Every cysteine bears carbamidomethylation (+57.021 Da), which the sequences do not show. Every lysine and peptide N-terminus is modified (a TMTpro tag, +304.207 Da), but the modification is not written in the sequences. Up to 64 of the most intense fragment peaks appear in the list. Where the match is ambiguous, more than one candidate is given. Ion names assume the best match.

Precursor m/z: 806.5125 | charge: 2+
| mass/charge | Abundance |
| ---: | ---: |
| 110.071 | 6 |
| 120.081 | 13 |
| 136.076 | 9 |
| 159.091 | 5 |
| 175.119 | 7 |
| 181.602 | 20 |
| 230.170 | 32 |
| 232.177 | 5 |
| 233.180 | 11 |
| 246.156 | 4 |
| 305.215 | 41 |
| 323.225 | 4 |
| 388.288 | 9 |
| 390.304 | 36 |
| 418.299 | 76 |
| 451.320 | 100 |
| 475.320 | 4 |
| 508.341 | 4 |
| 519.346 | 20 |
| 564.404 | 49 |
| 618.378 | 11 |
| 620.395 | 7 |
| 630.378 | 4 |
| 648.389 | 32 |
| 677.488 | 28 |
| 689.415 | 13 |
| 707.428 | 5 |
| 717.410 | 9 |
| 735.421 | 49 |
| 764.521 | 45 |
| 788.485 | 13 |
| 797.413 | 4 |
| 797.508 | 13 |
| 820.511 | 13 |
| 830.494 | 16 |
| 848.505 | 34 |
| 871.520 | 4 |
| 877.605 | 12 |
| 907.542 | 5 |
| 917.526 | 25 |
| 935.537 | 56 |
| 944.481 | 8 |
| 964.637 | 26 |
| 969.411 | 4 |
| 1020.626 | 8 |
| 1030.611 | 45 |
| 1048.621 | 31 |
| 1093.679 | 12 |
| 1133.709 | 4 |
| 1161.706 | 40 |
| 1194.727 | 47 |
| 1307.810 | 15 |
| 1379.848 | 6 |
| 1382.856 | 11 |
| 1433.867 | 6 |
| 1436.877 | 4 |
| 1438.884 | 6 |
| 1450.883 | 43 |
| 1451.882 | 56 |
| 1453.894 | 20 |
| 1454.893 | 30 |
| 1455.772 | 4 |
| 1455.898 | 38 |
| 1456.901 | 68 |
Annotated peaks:
- y1, 451.32
- y2, 564.40
- y3, 677.49
- y4, 764.52
- y5, 877.61
- y6, 964.64
- y7, 1093.68
- y8, 1194.73
- b1, 418.30
- b2, 519.35
- b3, 648.39
- b4, 735.42
- b5, 848.51
- b6, 935.54
- b7, 1048.62
- b8, 1161.71
- b3-H2O, 630.38
- b4-H2O, 717.41
- b5-H2O, 830.49
- b6-H2O, 917.53
- b7-H2O, 1030.61
- a1, 390.30
- a3, 620.40
- a4, 707.43
- a5, 820.51
- a6, 907.54
- a7, 1020.63
- a8, 1133.71
- p-H2O^2+, 797.51
- cleaved tag, 305.22
ID: ITESLSLLK
Est. probability: 85%
Competing matches: ITESLSILK (prob. 15%)
Molecular formula: C61[13C]14H132N12[15N]4O21; Share of listed intensity explained: 64%; Cleavages seen: 8 of 8; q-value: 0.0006; Neutral mass: 1611.010 Da

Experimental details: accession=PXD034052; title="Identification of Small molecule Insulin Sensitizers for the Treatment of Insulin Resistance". Taxon: Mus musculus. Experimental condition: multiplex: pooled TMTpro-16plex channels of mixed experimental conditions. Peptides were generated by digestion with trypsin. The fragmentation method was HCD, and the measurements were made on Orbitrap Eclipse.